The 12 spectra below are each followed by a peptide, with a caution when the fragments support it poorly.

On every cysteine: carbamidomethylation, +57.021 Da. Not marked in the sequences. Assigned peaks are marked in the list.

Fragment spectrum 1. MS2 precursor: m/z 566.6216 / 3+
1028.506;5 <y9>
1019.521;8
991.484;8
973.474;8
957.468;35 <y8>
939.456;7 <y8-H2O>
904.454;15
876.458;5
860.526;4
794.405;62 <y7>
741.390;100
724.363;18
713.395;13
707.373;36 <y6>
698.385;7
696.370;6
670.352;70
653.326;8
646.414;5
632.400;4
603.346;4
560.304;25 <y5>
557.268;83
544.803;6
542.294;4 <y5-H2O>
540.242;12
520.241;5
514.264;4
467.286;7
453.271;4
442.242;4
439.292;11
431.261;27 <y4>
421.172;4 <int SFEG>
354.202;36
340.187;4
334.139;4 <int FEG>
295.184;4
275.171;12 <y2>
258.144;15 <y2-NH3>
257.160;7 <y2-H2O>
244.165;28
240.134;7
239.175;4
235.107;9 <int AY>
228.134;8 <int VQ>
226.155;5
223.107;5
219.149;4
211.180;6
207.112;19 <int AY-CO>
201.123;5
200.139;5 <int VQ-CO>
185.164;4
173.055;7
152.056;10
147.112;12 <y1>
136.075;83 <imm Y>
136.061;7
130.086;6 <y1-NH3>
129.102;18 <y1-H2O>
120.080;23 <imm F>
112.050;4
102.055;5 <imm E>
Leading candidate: [Acetyl]-RLEDIAYSFEGVQK selected as M+1
Reliability: 0.99
Close rivals: none
Observed mass: 1696.843 Da (M+1 peak)

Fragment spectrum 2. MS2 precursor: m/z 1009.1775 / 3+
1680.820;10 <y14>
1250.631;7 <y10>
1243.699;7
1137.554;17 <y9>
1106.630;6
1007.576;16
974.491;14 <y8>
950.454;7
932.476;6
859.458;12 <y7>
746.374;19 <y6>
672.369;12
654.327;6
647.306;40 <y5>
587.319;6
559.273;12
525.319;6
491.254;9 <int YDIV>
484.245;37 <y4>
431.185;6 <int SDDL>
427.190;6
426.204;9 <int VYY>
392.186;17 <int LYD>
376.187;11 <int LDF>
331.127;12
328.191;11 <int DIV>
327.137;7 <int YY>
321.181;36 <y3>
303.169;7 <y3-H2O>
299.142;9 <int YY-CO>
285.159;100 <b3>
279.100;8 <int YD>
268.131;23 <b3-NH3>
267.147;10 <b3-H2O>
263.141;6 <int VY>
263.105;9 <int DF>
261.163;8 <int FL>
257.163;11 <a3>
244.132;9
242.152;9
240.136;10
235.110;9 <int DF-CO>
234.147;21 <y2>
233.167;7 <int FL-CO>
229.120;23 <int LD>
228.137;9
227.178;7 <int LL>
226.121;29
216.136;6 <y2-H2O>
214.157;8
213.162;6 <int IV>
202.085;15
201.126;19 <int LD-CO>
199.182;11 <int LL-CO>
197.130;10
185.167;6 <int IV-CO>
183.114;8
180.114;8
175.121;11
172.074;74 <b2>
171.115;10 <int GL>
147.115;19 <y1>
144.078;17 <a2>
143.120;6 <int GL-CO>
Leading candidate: NGLLDFLN[Deamidated]SEIKSDDLLYDIVYYSSK
Reliability: 0.50
Close rivals: NGLLDFLNSEIKSDDLLYDIVYYSSK selected as M+1 [0.50]
The 1 Da shift has two readings: isotope or deamidation.
Observed mass: 3024.511 Da

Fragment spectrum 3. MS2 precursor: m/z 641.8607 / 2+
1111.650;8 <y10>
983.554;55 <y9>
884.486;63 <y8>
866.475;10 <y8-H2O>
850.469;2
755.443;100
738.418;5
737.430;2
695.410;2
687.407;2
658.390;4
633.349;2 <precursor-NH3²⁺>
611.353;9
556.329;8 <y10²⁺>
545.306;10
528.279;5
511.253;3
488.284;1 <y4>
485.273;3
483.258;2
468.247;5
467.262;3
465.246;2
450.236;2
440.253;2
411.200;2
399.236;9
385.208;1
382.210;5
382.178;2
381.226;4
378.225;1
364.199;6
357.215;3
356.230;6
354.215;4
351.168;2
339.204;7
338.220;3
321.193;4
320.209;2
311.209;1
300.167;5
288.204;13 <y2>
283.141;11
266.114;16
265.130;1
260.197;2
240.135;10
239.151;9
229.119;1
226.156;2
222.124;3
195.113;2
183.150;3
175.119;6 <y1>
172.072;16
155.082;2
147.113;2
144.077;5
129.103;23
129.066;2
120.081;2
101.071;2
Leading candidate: [Acetyl]-EKVAPIN[Deamidated]EAIR
Reliability: 0.75
Close rivals: none
Observed mass: 1281.707 Da

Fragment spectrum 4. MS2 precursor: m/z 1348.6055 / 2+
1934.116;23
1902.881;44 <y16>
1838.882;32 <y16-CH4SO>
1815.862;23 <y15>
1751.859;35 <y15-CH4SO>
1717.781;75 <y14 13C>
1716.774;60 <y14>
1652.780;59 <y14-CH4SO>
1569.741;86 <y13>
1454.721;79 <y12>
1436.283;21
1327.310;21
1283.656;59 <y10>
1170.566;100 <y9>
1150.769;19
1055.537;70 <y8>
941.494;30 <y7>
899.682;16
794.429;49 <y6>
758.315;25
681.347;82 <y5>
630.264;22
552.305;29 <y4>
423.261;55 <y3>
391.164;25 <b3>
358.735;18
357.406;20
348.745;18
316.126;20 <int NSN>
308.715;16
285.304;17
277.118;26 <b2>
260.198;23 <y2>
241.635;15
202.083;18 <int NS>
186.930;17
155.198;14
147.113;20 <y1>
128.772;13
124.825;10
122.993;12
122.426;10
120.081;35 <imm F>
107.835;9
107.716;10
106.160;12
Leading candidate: FENSNTTSVM[Oxidation]DGNIDNFIEEYLK
Reliability: 0.99
Close rivals: none
Observed mass: 2695.196 Da

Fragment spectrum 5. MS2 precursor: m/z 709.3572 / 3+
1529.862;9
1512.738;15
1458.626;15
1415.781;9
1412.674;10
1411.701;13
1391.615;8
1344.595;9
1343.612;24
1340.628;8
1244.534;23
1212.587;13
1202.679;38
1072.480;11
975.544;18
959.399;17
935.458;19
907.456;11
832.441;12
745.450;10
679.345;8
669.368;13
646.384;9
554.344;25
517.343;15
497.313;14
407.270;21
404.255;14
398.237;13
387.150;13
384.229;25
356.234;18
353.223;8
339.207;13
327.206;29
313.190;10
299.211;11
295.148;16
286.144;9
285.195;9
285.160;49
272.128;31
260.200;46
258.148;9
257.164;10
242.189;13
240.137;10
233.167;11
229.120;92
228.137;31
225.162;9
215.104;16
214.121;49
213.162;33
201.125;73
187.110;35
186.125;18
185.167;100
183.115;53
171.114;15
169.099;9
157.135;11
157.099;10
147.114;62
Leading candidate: unidentified
Observed mass: 2125.050 Da

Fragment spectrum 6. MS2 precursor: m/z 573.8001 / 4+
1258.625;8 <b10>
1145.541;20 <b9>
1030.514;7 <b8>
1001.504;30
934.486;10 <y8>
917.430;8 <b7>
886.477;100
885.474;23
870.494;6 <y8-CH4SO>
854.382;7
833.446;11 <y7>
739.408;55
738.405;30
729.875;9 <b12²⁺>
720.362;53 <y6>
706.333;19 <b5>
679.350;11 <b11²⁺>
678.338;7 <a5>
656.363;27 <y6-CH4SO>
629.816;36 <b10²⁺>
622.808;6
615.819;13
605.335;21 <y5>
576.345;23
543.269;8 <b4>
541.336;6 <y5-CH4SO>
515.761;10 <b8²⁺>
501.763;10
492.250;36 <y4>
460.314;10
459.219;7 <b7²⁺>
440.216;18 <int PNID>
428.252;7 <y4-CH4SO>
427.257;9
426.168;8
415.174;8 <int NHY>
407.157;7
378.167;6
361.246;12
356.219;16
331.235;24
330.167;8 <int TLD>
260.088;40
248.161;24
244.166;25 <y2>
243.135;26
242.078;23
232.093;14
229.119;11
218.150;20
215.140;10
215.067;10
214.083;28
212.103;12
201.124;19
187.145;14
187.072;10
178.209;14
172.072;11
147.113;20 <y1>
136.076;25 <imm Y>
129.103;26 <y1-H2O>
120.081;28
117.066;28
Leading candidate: YKNHYPNIDIVTLDITM[Oxidation]PK selected as M+1
Reliability: 0.99
Close rivals: none
Observed mass: 2291.171 Da (M+1 peak)

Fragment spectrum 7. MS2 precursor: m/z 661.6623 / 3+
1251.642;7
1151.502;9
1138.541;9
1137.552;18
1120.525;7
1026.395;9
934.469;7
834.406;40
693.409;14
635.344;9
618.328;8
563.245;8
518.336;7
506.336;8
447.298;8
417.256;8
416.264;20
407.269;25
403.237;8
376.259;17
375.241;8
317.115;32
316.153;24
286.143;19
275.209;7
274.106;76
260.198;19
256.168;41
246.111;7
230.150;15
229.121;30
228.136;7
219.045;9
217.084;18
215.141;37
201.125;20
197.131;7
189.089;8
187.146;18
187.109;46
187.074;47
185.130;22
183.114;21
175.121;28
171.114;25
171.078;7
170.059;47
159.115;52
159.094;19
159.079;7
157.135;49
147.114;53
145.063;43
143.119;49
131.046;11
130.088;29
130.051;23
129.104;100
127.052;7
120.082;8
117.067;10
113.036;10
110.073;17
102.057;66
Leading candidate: unassigned
Observed mass: 1981.965 Da

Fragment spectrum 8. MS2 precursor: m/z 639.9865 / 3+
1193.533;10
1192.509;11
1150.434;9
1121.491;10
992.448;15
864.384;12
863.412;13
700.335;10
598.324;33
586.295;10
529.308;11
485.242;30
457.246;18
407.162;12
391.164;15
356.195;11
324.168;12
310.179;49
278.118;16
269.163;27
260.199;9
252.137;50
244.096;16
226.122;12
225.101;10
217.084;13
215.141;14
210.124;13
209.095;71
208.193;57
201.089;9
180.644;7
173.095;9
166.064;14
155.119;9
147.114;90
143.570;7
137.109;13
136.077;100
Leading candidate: no confident match
Observed mass: 1916.938 Da

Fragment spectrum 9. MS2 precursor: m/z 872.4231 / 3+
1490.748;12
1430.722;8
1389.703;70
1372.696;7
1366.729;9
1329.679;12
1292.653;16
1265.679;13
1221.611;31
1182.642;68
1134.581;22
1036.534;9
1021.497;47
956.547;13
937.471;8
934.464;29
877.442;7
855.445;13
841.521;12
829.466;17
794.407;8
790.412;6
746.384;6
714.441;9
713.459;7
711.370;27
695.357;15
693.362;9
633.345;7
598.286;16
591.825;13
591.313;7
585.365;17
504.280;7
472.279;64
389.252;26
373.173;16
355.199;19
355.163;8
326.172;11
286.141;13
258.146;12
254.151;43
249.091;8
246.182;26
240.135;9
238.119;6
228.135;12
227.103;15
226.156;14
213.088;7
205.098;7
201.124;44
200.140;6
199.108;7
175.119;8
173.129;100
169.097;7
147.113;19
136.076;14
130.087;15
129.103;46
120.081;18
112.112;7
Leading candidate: no peptide assigned
Observed mass: 2614.247 Da

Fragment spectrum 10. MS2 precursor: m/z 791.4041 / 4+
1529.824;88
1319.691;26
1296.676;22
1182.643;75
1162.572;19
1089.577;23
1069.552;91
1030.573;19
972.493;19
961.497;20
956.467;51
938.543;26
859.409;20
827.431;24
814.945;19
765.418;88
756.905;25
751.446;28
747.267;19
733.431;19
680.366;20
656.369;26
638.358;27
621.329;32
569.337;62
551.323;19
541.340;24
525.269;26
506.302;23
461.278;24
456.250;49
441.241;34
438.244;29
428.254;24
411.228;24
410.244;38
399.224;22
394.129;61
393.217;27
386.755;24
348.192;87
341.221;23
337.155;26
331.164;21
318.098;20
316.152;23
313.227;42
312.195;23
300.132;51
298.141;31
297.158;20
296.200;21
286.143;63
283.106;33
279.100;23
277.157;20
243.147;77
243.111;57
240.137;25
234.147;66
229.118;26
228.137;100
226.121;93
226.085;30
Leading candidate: no peptide assigned
Observed mass: 3161.587 Da

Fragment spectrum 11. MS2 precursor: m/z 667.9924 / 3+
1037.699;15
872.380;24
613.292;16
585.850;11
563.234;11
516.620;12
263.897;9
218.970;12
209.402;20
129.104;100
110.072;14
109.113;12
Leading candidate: not identified
Observed mass: 2000.955 Da

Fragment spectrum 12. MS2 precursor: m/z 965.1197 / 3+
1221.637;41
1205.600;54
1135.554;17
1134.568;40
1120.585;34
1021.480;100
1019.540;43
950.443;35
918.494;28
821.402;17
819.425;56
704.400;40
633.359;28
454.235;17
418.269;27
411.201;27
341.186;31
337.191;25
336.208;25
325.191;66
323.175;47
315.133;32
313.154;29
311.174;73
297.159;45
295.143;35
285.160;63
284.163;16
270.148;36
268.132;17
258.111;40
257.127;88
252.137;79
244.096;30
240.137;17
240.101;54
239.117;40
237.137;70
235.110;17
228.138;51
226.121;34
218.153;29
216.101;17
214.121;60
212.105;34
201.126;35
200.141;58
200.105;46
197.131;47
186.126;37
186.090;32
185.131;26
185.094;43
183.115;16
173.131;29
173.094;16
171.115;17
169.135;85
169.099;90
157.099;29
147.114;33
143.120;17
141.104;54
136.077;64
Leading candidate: unassigned
Observed mass: 2892.337 Da

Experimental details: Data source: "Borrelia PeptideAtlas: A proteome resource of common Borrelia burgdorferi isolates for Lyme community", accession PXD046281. Biological source: Borreliella burgdorferi.